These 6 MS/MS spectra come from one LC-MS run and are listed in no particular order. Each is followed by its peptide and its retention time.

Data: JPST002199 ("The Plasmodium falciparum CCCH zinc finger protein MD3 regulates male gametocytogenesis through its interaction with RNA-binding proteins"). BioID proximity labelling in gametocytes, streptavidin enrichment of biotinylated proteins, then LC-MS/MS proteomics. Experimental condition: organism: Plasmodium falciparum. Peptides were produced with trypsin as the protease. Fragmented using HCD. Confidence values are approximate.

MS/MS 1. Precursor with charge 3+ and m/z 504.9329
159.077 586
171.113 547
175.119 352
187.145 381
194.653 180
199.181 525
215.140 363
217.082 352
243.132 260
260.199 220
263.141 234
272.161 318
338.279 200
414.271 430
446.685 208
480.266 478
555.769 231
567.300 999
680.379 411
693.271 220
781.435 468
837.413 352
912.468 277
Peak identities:
175.119  y1
480.266  y4
567.300  y5
680.379  y6
781.435  y7
912.468  y8
159.077  b2
272.161  b3
555.769  y10-H2O 2+
187.145  int. IT-CO
215.140  int. IT
217.082  int. TD
Possible identities:
1. SALITDMTISPHAR	99%
RT (min): 30.3

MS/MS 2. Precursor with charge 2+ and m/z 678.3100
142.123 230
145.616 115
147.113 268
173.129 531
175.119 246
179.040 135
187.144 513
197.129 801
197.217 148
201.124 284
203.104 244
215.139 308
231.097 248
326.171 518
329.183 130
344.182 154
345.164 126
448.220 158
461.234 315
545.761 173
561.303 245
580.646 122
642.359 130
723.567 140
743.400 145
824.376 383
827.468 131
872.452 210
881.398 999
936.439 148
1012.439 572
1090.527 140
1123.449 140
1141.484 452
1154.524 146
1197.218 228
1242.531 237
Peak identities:
147.113  y1
461.234  y4
824.376  y7
881.398  y8
1012.439  y9
1141.484  y10
1242.531  y11
215.139  b2
344.182  b3
201.124  y2-NH3
329.183  y3-NH3
197.129  b2-H2O
326.171  b3-H2O
187.144  a2
203.104  int. TE-CO
231.097  int. TE
Possible identities:
1. ITEMGFSEDQAK	99%
RT (min): 24.6

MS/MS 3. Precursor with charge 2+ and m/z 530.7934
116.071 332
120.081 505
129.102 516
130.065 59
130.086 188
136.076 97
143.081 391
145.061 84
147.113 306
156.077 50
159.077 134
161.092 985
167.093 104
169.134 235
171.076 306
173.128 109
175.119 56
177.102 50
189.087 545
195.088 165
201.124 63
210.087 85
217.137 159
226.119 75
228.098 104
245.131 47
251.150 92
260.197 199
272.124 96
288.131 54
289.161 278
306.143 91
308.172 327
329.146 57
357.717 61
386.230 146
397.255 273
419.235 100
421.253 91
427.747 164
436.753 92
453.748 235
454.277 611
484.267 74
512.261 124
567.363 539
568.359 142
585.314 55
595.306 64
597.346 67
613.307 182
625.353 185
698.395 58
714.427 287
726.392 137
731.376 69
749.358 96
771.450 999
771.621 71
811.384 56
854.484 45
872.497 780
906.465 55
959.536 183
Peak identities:
147.113  y1
260.197  y2
397.255  y3
454.277  y4
567.363  y5
714.427  y6
357.717  y6 2+
771.450  y7
386.230  y7 2+
872.497  y8
436.753  y8 2+
959.536  y9
189.087  b2
129.102  y1-H2O
130.086  y1-NH3
854.484  y8-H2O
427.747  y8-H2O 2+
171.076  b2-H2O
272.124  b3-H2O
329.146  b4-H2O
161.092  a2
159.077  int. TG
167.093  int. GH-CO
195.088  int. GH
251.150  int. HL
306.143  int. TGF
308.172  int. IGH
421.253  int. IGHL
120.081  imm. F
Possible identities:
1. TSTGFIGHLK	99%
RT (min): 24.2

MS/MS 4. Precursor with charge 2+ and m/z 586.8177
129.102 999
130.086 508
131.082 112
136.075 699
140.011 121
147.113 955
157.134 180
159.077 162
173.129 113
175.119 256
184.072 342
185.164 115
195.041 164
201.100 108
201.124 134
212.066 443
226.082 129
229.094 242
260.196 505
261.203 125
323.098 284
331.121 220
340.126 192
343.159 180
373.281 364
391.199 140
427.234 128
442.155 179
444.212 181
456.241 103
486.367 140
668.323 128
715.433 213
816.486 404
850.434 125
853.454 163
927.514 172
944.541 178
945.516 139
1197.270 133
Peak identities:
147.113  y1
260.196  y2
373.281  y3
486.367  y4
715.433  y6
816.486  y7
944.541  y8
229.094  b2
129.102  y1-H2O
130.086  y1-NH3
927.514  y8-NH3
212.066  b2-NH3
340.126  b3-NH3
201.100  a2
343.159  int. NDI
444.212  int. TNDI
Possible identities:
1. NNQTNDIIIK	99%
RT (min): 23.9

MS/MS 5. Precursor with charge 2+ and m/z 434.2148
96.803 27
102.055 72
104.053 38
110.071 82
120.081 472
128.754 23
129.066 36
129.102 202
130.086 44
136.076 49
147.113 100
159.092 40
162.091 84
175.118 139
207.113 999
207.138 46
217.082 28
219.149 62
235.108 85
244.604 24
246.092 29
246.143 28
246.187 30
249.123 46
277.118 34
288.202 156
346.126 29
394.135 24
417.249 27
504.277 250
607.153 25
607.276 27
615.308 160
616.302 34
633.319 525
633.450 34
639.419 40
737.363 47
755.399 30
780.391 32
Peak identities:
175.118  y1
288.202  y2
417.249  y3
504.277  y4
633.319  y5
780.391  y6
235.108  b2
615.308  y5-H2O
207.113  a2
217.082  int. ES
249.123  int. FE-CO
277.118  int. FE
346.126  int. ESE
102.055  imm. E
120.081  imm. F
Possible identities:
1. SFESELR	99%
RT (min): 23.0

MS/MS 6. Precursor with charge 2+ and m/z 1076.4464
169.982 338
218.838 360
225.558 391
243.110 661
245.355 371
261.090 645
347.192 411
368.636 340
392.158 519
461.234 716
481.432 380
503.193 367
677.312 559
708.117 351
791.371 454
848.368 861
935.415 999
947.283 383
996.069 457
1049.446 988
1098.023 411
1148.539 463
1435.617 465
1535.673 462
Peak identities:
347.192  y3
461.234  y4
677.312  y6
848.368  y8
935.415  y9
1049.446  y10
1148.539  y11
1535.673  y15
261.090  b2
503.193  b4
243.110  int. NQ
Possible identities:
1. MENQNTGNDVNSGNSENAEK	99%
RT (min): 13.3